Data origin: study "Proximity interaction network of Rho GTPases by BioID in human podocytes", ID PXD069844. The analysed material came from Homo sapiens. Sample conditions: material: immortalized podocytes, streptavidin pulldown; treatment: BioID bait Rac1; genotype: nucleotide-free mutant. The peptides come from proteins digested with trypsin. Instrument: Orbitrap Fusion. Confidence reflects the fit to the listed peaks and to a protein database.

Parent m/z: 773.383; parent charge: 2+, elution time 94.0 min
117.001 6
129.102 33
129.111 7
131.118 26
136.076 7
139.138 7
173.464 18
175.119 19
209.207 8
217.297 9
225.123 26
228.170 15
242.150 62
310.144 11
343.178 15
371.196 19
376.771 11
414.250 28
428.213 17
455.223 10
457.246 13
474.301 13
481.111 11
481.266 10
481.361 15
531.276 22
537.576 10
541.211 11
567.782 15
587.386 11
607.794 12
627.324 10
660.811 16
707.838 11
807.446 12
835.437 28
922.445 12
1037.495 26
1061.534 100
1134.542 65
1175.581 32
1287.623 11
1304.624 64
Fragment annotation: y1 = 175.12, y4 = 474.30, y5 = 587.39, y7 = 835.44, y9 = 1061.53, y9++ = 531.28, y10 = 1175.58, y11 = 1304.62, b2 = 242.15, b3 = 371.20, y12-H2O++ = 707.84, b2-NH3 = 225.12
Peptide candidates:
1) LQENPESC(+58.01)LSIVR [confident]
Mods: carboxymethylation on C8
Elemental formula: C64H108N18O24S
Calculated mass: 1544.7505 Da
Explained intensity: 46%
Protein's organism: Homo sapiens
Neutral mass: 1544.751 Da
Order taken from the database: L1-Q2, P5-E6, S7-C8, S10-V12